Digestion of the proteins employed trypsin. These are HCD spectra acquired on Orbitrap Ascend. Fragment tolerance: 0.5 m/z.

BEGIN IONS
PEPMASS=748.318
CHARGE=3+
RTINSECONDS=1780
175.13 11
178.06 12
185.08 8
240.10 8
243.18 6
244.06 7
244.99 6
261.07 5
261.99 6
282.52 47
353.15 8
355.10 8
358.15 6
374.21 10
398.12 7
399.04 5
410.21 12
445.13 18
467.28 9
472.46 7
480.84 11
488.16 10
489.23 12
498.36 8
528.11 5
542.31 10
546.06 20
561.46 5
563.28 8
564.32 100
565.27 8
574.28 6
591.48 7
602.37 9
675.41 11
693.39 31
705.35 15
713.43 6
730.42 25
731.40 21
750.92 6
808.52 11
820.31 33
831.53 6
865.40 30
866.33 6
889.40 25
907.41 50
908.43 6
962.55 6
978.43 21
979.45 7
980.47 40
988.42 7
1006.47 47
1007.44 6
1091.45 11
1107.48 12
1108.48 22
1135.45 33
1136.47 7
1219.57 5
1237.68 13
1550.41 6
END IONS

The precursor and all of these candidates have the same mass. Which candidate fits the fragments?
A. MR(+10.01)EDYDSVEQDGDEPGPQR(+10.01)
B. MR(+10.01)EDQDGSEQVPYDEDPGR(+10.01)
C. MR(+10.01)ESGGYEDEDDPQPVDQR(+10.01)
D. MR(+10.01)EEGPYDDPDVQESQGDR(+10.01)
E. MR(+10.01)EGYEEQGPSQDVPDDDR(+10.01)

Option A. Totals of matched b and y ions: 19 for A, 3 for B, 4 for C, 4 for D and 4 for E.

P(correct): 99%
Fragment annotation:
185.08,y1
282.52,y5²⁺
353.15,b5²⁺
410.21,y3 or b3-NH3
467.28,y4
542.31,b4
564.32,y5
565.27,y5 iso1
675.41,y6-H2O
693.39,y6
705.35,b5
808.52,y7
820.31,b6
831.53,b14-H2O²⁺
865.40,y8
866.33,y8 iso1
907.41,b7
978.43,a8
980.47,y9
988.42,b8-H2O
1006.47,b8
1007.44,b8 iso1
1091.45,y10-NH3
1107.48,a9
1108.48,y10
1135.45,b9
1136.47,b9 iso1
1219.57,y11-H2O
1237.68,y11